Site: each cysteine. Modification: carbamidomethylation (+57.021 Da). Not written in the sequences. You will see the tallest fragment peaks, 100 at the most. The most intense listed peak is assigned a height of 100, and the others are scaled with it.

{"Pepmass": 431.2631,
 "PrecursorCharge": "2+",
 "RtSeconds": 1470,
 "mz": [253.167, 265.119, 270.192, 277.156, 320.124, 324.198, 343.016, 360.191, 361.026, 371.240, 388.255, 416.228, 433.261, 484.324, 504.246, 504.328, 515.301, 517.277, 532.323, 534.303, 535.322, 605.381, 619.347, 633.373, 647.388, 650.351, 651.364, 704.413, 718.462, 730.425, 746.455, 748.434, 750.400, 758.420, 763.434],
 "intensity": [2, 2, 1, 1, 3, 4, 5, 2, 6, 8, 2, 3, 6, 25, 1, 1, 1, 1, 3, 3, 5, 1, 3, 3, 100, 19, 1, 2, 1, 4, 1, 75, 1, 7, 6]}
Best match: ITYLRVP (99%)
Modifications: none
Precursor mass error: -0.4 ppm
Bonds covered: 5 of 6
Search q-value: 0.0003
Taxon: Myxococcus xanthus
Precursor neutral mass: 860.512 Da
Specificity: one end was not made by the enzyme
Assigned peaks:
  371.24 y3
  484.32 y4
  748.43 y6
  647.39 b5
  324.20 b5²⁺
  746.46 b6
  730.43 y6-H2O
  360.19 b3-H2O
  718.46 a6
  265.12 int TY
  270.19 int LR
  277.16 int YL
  532.32 int YLRV
  534.30 int TYLR

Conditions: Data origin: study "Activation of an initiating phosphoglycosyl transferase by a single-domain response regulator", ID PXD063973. Taxon: Myxococcus xanthus DK 1622. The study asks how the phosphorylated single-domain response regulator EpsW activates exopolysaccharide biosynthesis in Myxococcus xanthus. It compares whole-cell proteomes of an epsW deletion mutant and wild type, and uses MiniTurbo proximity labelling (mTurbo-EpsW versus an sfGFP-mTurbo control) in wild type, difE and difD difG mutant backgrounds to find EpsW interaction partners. Conditions of this sample: strain: DK1622 background; material: cells. Enzyme: trypsin. Fragment spectra were generated by HCD and measured on Orbitrap Exploris 480.